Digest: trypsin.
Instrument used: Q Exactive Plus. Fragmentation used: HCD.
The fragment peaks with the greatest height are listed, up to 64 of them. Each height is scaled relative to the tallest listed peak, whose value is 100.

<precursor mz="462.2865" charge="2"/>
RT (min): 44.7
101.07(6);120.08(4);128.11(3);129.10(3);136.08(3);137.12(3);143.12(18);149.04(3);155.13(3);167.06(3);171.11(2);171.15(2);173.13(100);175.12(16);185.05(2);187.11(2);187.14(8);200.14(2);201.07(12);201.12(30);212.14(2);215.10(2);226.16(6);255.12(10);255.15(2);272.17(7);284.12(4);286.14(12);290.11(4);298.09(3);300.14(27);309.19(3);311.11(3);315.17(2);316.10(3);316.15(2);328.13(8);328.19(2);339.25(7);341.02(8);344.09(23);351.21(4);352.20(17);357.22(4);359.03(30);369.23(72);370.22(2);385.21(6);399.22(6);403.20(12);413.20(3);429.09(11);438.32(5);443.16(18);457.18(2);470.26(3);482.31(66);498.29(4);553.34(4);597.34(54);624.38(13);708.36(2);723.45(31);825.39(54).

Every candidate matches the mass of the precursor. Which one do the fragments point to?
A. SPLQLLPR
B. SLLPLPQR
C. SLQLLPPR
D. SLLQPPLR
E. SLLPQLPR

C; SLQLLPPR. Matched fragment ions of the b and y series: 2 for A, 3 for B, 6 for C, 4 for D and 4 for E.

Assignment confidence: 0.98
Explained peaks:
immonium Q 101.07
a2+ 173.13
y1+ 175.12
b2+ 201.12
y2-NH3+ 255.15
y2+ 272.17
y3-H2O+ 351.21
y3-NH3+ 352.20
y3+ 369.23
y4+ 482.31
y6+ 723.45